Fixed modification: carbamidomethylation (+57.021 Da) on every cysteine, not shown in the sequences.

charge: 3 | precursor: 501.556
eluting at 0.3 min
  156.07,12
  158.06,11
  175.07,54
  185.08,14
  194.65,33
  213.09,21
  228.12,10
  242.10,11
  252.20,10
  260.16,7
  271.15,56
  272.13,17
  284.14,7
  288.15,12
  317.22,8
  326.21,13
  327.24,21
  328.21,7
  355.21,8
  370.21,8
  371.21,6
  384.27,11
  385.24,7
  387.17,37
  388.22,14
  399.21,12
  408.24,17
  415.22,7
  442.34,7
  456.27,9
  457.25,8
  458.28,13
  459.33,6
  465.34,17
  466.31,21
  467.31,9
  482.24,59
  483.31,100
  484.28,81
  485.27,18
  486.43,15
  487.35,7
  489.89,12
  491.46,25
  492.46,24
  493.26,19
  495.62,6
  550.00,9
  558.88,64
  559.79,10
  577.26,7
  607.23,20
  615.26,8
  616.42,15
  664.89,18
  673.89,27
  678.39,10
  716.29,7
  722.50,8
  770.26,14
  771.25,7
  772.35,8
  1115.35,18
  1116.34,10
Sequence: RDDYGYTEDGRR, 0.99
Mods: none
Molecular formula: C61H91N21O24
Calculated monoisotopic mass: 1501.6546 Da
Share of listed intensity explained: 30%
Backbone bonds with an ion: 8 of 11
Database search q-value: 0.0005
Observed mass: 1501.646 Da
Ions assigned:
  156.07,12 "?"
  158.06,11 "y1-NH3"
  175.07,54 "y1"
  185.08,14 "?"
  194.65,33 "?"
  213.09,21 "?"
  228.12,10 "?"
  242.10,11 "?"
  252.20,10 "y4(2+)"
  260.16,7 "?"
  271.15,56 "?"
  272.13,17 "?"
  284.14,7 "?"
  288.15,12 "?"
  317.22,8 "?"
  326.21,13 "?"
  327.24,21 "?"
  328.21,7 "?"
  355.21,8 "?"
  370.21,8 "y3-H2O or b3-NH3"
  371.21,6 "?"
  384.27,11 "?"
  385.24,7 "?"
  387.17,37 "b3"
  388.22,14 "y3"
  399.21,12 "?"
  408.24,17 "?"
  415.22,7 "?"
  442.34,7 "?"
  456.27,9 "?"
  457.25,8 "?"
  458.28,13 "?"
  459.33,6 "?"
  465.34,17 "?"
  466.31,21 "?"
  467.31,9 "?"
  482.24,59 "?"
  483.31,100 "?"
  484.28,81 "?"
  485.27,18 "?"
  486.43,15 "?"
  487.35,7 "?"
  489.89,12 "?"
  491.46,25 "?"
  492.46,24 "?"
  493.26,19 "?"
  495.62,6 "prec-H2O(3+)"
  550.00,9 "?"
  558.88,64 "y9(2+)"
  559.79,10 "?"
  577.26,7 "?"
  607.23,20 "b5"
  615.26,8 "y5-NH3"
  616.42,15 "y10(2+)"
  664.89,18 "b11(2+) or y11-H2O(2+)"
  673.89,27 "y11(2+)"
  678.39,10 "?"
  716.29,7 "y6-NH3"
  722.50,8 "?"
  770.26,14 "b6"
  771.25,7 "b6 M+1"
  772.35,8 "?"
  1115.35,18 "b9"
  1116.34,10 "b9 M+1"

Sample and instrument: For digestion, trypsin was used. Instrument | LTQ Orbitrap Velos. MS2 resolution: low (0.5 m/z tolerance).